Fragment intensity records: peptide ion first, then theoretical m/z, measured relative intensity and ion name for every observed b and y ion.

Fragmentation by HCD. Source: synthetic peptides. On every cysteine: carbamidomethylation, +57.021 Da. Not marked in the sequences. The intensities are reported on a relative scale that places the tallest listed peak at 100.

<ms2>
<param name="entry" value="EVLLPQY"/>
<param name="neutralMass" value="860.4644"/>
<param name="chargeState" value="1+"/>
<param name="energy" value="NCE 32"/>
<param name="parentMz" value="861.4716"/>
<mz>229.118 310.140 342.202 407.193 455.286 520.277</mz>
<intensity>32 13 32 100 2 7</intensity>
<ion>"b2" "y2" "b3" "y3" "b4" "y4"</ion>
</ms2>

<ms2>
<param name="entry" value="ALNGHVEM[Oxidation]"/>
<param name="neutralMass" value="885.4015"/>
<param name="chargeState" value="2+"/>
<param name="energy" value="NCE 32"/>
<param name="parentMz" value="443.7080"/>
<mz>166.053 185.128 295.096 299.171 394.164 493.252 531.223 588.245 592.320 702.288 721.363 815.372</mz>
<intensity>48 48 9 2 14 9 33 34 8 100 9 8</intensity>
<ion>"y1" "b2" "y2" "b3" "y3" "b5" "y4" "y5" "b6" "y6" "b7" "y7"</ion>
</ms2>

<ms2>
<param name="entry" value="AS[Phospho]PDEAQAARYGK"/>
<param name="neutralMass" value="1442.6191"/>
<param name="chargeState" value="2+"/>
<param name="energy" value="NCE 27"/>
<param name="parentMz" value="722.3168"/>
<mz>147.113 204.134 239.043 367.198 451.122 497.259 523.299 580.165 603.299 665.373 686.798 793.432 864.469 993.511 1108.538 1205.591</mz>
<intensity>2 4 2 7 2 6 8 2 100 18 2 20 25 12 8 2</intensity>
<ion>"y1" "y2" "b2" "y3" "b4" "y9++" "y4" "b5" "y11++" "y6" "y12++" "y7" "y8" "y9" "y10" "y11"</ion>
</ms2>

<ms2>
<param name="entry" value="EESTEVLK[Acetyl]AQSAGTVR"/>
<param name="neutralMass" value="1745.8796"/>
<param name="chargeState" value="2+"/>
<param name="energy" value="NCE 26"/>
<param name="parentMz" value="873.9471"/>
<mz>175.119 259.092 274.187 346.124 375.235 432.257 447.172 503.294 536.809 576.215 590.326 675.283 718.384 744.904 788.367 789.421 958.473 959.527 1029.510 1072.611 1157.568 1171.679 1300.722 1315.638 1401.770 1488.802</mz>
<intensity>8 8 3 3 6 22 3 15 3 15 35 16 44 1 8 100 10 87 7 92 3 41 14 1 5 6</intensity>
<ion>"y1" "b2" "y2" "b3" "y3" "y4" "b4" "y5" "y10++" "b5" "y6" "b6" "y7" "y14++" "b7" "y8" "b8" "y9" "b9" "y10" "b10" "y11" "y12" "b12" "y13" "y14"</ion>
</ms2>